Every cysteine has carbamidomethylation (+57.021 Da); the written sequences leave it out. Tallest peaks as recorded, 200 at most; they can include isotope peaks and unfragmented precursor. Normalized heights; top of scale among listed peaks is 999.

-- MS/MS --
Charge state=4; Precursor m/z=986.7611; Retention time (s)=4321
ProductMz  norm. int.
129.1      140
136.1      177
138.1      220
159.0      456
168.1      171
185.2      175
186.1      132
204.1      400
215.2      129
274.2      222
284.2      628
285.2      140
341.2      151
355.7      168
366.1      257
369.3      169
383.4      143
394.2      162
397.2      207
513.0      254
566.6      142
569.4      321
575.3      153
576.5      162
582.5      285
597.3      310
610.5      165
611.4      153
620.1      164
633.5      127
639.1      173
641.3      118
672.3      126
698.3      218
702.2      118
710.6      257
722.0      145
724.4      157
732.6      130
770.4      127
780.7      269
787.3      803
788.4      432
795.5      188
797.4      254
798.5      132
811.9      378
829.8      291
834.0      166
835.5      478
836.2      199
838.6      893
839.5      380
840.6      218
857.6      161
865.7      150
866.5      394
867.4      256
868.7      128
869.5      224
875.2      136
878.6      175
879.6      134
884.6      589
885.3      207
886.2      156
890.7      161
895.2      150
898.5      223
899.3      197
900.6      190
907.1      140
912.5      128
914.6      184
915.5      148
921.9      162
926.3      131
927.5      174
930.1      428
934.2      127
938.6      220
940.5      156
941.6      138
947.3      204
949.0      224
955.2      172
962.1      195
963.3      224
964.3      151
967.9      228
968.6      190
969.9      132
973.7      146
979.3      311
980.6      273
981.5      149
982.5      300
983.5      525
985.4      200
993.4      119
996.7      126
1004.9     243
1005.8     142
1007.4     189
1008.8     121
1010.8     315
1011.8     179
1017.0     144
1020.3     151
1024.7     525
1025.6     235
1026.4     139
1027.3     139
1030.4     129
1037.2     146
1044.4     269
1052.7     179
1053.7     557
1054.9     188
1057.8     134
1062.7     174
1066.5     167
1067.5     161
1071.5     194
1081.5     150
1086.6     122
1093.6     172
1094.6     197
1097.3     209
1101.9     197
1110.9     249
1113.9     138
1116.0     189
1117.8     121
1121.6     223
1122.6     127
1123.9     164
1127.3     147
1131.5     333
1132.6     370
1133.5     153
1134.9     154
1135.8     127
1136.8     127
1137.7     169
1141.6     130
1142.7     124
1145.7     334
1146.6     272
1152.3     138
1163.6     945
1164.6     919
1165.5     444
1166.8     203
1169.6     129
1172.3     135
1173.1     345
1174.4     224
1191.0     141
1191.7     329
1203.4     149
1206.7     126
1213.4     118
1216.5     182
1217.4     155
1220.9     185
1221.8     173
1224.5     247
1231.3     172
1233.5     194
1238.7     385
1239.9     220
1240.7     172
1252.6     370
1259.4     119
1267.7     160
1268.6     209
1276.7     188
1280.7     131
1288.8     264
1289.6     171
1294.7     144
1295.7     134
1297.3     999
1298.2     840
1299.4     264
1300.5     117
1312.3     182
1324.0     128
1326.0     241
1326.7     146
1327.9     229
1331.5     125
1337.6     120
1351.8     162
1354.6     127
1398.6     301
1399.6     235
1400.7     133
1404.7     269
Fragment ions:
m/z 129.1: a1 or y1-H2O
m/z 136.1: immonium Y
m/z 159.0: immonium W
m/z 284.2: y2
m/z 341.2: y3
m/z 569.4: b9 2+ or a5
m/z 575.3: y5
m/z 597.3: b5
m/z 672.3: y6-H2O
m/z 770.4: y7-NH3
m/z 787.3: y7
m/z 788.4: y7 13C
m/z 835.5: b21 3+
m/z 838.6: b7
m/z 839.5: b7 13C
m/z 982.5: precursor-H2O 4+
m/z 1010.8: b25 3+
m/z 1024.7: b8
m/z 1025.6: b8 13C
m/z 1044.4: y9
m/z 1131.5: y10
m/z 1137.7: b9
m/z 1173.1: b29 3+
m/z 1191.0: y20 2+
m/z 1238.7: b10
m/z 1239.9: b10 13C
m/z 1252.6: b21 2+
m/z 1297.3: y22 2+
m/z 1351.8: b11
Ranking:
#1 RILTILQWLTLPDHERPSVYAFYSEQPDFSGHK [confident, 99%]
Molecular formula: C183H271N47O51 | Theoretical neutral mass: 3943.0057 Da | Matched intensity: 23% | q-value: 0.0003 | Neutral mass: 3943.015 Da | Residues whose order the peaks leave open: R1-I5, L6-Q7, P12-D13, H14-A21, F22-Y23, P27-D28, H32-K33

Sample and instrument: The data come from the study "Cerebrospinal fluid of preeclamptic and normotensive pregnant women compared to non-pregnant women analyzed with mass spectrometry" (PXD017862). Source species: Homo sapiens. The sample: material: cerebrospinal fluid; clinical group: preeclampsia. The protease used was trypsin. Mass spectrometer: Orbitrap Fusion Lumos. Expect fragment mass errors of up to 0.5 m/z.